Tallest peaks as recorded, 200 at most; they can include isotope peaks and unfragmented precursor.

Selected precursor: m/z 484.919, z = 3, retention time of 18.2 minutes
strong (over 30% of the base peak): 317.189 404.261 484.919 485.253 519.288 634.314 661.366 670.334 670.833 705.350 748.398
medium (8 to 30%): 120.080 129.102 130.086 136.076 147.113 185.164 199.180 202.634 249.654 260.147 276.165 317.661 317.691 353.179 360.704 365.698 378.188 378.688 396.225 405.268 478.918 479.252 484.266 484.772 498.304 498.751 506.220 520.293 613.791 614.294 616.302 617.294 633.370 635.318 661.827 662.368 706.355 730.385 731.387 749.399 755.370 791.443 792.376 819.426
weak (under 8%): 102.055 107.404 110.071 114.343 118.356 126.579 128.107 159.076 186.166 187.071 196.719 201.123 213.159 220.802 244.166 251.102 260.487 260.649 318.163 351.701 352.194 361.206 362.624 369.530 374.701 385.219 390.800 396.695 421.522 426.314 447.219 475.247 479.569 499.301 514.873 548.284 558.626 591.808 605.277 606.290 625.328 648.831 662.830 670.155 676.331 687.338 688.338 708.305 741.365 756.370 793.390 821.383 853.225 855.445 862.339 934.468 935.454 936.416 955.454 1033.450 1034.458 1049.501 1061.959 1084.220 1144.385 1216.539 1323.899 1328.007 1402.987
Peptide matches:
#1 LLRDYSADDTRK [99%]
Intensity explained: 67% | Bonds covered: 9 of 11 | Residues the ladder does not order: R3-D4, T10-R11
Ions assigned: 129.102 is y1-H2O, 130.086 is y1-NH3, 136.076 is immonium Y, 147.113 is y1, 159.076 is internal SA, 187.071 is internal AD, 199.180 is a2, 202.634 is y3(2+), 249.654 is b4(2+), 251.102 is internal YS, 260.147 is y4(2+), 260.649 is y4(2+) iso1, 317.661 is y5(2+), 318.163 is y5(2+) iso1, 353.179 is y6(2+), 365.698 is b6-H2O(2+), 374.701 is b6(2+), 385.219 is internal LRD, 396.695 is y7(2+), 404.261 is y3, 405.268 is y3 iso1, 478.918 is precursor-H2O(3+), 479.252 is precursor-H2O(3+) iso1, 484.919 is precursor(3+), 485.253 is precursor(3+) iso1, 498.304 is b4, 519.288 is y4, 520.293 is y4 iso1, 548.284 is internal LRDY, 605.277 is y10-NH3(2+), 613.791 is y10(2+), 614.294 is y10(2+) iso1, 616.302 is y5-H2O, 617.294 is y5-NH3, 633.370 is a5, 634.314 is y5, 635.318 is y5 iso1, 661.366 is b5, 662.368 is b5 iso1, 670.334 is y11(2+), 670.833 is y11(2+) iso1, 687.338 is y6-H2O, 688.338 is y6-H2O iso1, 705.350 is y6, 706.355 is y6 iso1, 730.385 is b6-H2O, 731.387 is b6-H2O iso1, 748.398 is b6, 749.399 is b6 iso1, 792.376 is y7, 934.468 is b8, 955.454 is y8

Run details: Biological source: Homo sapiens. Protease used: trypsin. Frag. method: HCD.